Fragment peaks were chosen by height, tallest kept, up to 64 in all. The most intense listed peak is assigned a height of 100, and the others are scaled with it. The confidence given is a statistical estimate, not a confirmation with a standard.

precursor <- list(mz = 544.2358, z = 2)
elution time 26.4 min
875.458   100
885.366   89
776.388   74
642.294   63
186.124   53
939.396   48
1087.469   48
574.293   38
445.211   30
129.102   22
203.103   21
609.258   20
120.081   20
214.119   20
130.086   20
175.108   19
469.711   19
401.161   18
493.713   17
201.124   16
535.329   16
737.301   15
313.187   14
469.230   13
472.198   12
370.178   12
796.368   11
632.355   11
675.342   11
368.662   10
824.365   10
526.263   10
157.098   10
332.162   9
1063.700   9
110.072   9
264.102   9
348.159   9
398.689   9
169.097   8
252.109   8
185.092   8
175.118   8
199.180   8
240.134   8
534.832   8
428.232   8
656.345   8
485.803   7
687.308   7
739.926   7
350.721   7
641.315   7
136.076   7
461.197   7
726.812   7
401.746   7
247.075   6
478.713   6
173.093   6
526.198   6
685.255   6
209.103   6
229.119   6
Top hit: TTFEHAHNM
Match confidence: 99%
Molecular formula: C46H66N14O15S
Explained intensity: 30%
Bonds covered: 7 of 8
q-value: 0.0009
Protein match: Elongation factor 2 (EEF2, P13639)
Protein positions: 486-494
Species: Homo sapiens
Measured neutral mass: 1086.457 Da
Interpreted peaks: 110.07: Imm-H | 120.08: Imm-F | 175.11: a2 | 185.09: b2-H2O | 203.10: b2 | 247.08: y2-NH3 | 264.10: y2 | 332.16: b3-H2O | 401.16: y3 | 469.71: b8 2+ | 472.20: y4 | 493.71: y8 2+ | 609.26: y5 | 687.31: b6 | 824.37: b7 | 885.37: y7 | 1087.47: p

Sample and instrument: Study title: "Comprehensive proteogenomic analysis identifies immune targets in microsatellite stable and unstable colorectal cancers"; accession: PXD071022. Sample organism: Homo sapiens. Experimental condition: material: primary tumor tissue (colon); clinical group: colorectal adenocarcinoma; extract: HLA class I peptides (W6/32 immunoprecipitation). Note that the peptides were measured with no protease digestion. MS instrument: Orbitrap Ascend.